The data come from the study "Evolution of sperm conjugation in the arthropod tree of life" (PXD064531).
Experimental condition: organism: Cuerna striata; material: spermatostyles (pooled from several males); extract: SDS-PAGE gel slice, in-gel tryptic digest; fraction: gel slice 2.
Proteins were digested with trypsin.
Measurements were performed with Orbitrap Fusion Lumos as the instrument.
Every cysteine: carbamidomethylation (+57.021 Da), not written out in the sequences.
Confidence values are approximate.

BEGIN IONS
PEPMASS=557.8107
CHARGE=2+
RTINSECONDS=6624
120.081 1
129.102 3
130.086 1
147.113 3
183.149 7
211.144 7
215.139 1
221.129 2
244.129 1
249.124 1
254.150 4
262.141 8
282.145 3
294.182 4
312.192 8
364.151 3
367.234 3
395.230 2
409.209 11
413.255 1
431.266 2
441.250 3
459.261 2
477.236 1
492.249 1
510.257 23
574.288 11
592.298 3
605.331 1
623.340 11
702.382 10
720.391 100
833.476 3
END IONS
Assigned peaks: 147.113 [y1], 262.141 [y2], 409.209 [y3], 510.257 [y4], 623.340 [y5], 720.391 [y6], 833.476 [y7], 282.145 [b3], 395.230 [b4], 129.102 [y1-H2O], 130.086 [y1-NH3], 244.129 [y2-H2O], 492.249 [y4-H2O], 605.331 [y5-H2O], 702.382 [y6-H2O], 254.150 [a3], 367.234 [a4], 183.149 [int. LP-CO], 211.144 [int. LP], 215.139 [int. LT], 221.129 [int. TF-CO], 249.124 [int. TF], 294.182 [int. PLT-H2O], 312.192 [int. PLT], 364.151 [int. TFD], 459.261 [int. PLTF], 477.236 [int. LTFD], 574.288 [int. PLTFD], 120.081 [immonium F]
Best hit: [Gln->pyro-Glu]-QGLLPLTFDK (99%)
PTMs: cyclisation to pyroglutamate on the N-terminus | Elemental formula: C53H83N11O15 | Theoretical neutral mass: 1113.6070 Da | Precursor mass error: -0.1 ppm | Share of listed intensity explained: 96% | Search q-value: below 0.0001 | Source protein: aconitate hydratase (g.37025, A0A1B6G2I2) | Location: 475-484 | Neutral mass: 1113.607 Da